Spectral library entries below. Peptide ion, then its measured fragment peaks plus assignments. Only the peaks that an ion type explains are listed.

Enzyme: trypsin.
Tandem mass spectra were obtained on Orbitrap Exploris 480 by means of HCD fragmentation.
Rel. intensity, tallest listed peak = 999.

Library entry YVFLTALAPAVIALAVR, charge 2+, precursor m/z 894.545
120.0807 = 316 imm. F
136.0759 = 360 imm. Y
157.1344 = 54 internal-AL-CO
171.1129 = 74 internal-AV
175.1194 = 164 y1+
185.1287 = 154 internal-AL
197.1282 = 99 internal-LT-H2O
215.1386 = 62 internal-LT
235.1446 = 232 a2+
263.1390 = 333 b2+
268.1662 = 79 internal-PAV
298.2119 = 168 internal-IAL
344.1971 = 78 internal-FLT-H2O
362.2073 = 61 internal-FLT
410.2070 = 174 b3+
677.3672 = 60 b6-H2O+
909.5880 = 999 y9+
980.6268 = 605 y10+
1093.7104 = 412 y11+
1164.7477 = 327 y12+
1265.7970 = 392 y13+
1378.8738 = 95 y14+
Chance of being right: 99%

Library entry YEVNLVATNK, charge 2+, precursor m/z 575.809
129.1019 = 133 y1-H2O+
130.0861 = 84 y1-NH3+
136.0758 = 999 imm. Y
147.1123 = 49 y1+
171.1131 = 22 internal-VA
200.1397 = 33 internal-NL-CO
214.1181 = 97 internal-VN
216.0979 = 16 internal-TN
228.1339 = 58 internal-NL
244.1292 = 49 y2-NH3+
261.1552 = 111 y2+
265.1179 = 586 a2+
293.1128 = 531 b2+
325.1502 = 30 internal-EVN-H2O
327.2044 = 145 internal-VNL
343.1622 = 25 internal-EVN
345.1772 = 26 y3-NH3+
362.2038 = 149 y3+
392.1808 = 31 b3+
398.2411 = 16 internal-NLVA
415.2325 = 35 y4-H2O+
416.2176 = 18 y4-NH3+
426.2708 = 20 internal-VNLV
433.2403 = 246 y4+
532.3073 = 182 y5+
619.3058 = 17 b5+
645.3928 = 107 y6+
742.4059 = 18 y7-NH3+
759.4348 = 211 y7+
841.4844 = 20 y8-NH3+
858.5020 = 211 y8+
969.5396 = 22 y9-H2O+
970.5232 = 16 y9-NH3+
987.5456 = 77 y9+
Chance of being right: 99%

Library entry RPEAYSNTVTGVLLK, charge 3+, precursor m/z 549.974
129.1021 = 180 y1-H2O+
130.0865 = 124 y1-NH3+
136.0757 = 391 imm. Y
147.1130 = 230 y1+
159.0762 = 42 internal-TG
173.1285 = 111 internal-TV-CO
201.1228 = 50 internal-TV
202.0836 = 56 internal-SN
242.1875 = 40 y2-H2O+
254.1604 = 54 b2+
258.1452 = 336 internal-VTG
260.1964 = 196 y2+
270.1806 = 86 internal-GVL
352.6718 = 41 b6++
371.2285 = 179 internal-TGVL
373.2813 = 210 y3+
383.2029 = 117 b3+
426.2491 = 41 a4+
437.2189 = 61 b4-NH3+
451.2117 = 132 b8-H2O++
454.2406 = 276 b4+
460.2193 = 128 b8++
529.3660 = 242 y5+
580.2792 = 55 b11-NH3++
589.3111 = 112 a5+
617.3040 = 365 b5+
630.4187 = 999 y6+
686.3273 = 140 b6-H2O+
704.3381 = 244 b6+
729.4857 = 249 y7+
790.3839 = 87 a7+
818.3804 = 465 b7+
830.5371 = 64 y8+
891.4318 = 156 a8+
901.4196 = 251 b8-H2O+
919.4213 = 292 b8+
Chance of being right: 99%